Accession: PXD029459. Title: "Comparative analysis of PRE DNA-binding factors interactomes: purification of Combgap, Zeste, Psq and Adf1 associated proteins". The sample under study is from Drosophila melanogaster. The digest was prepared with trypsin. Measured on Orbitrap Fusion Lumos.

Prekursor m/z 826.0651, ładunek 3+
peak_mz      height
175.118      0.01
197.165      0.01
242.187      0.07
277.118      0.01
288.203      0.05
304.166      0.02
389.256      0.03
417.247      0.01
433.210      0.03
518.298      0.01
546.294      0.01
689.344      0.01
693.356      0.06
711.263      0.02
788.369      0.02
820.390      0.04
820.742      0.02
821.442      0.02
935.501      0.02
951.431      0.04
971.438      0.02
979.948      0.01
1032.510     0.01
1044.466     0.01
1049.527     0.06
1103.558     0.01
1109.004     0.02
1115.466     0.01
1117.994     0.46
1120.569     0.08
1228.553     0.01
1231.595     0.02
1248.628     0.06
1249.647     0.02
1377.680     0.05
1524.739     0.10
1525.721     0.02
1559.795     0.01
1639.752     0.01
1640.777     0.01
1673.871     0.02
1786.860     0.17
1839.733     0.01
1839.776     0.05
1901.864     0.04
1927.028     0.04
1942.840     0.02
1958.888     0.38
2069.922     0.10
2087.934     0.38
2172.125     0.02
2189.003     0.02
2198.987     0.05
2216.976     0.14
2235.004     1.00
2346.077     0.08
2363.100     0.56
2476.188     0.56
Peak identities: 175.118 = y1; 288.203 = y2; 417.247 = y3; 546.294 = y4; 693.356 = y5; 821.442 = y6; 935.501 = y7; 1049.527 = y8; 1120.569 = y9; 1248.628 = y10; 1377.680 = y11; 689.344 = y11^2; 1524.739 = y12; 1639.752 = y13; 820.390 = y13^2; 1786.860 = y14; 1901.864 = y15; 951.431 = y15^2; 1958.888 = y16; 979.948 = y16^2; 2087.934 = y17; 1044.466 = y17^2; 2235.004 = y18; 1117.994 = y18^2; 2363.100 = y19; 788.369 = y19^3; 242.187 = b2; 389.256 = b3; 518.298 = b4; 1228.553 = b10; 2189.003 = b18; 1032.510 = y8-NH3; 1103.558 = y9-NH3; 1231.595 = y10-NH3; 971.438 = y16-NH3^2; 2069.922 = y17-H2O; 2216.976 = y18-H2O; 1109.004 = y18-H2O^2; 2346.077 = y19-NH3; 2476.188 = p; 277.118 = int. FE
Hits:
1. IKFEGDFDFEQANNKFEELR 0.99
Modifications: none | Elemental formula: C112H162N28O36 | Precursor error: +1.1 ppm | Protein: Trailer hitch, isoform H (tral, M9PF20) | Residues: 405-424 | Organism: Drosophila melanogaster | Precursor neutral mass: 2475.173 Da | Residues whose order the peaks leave open: none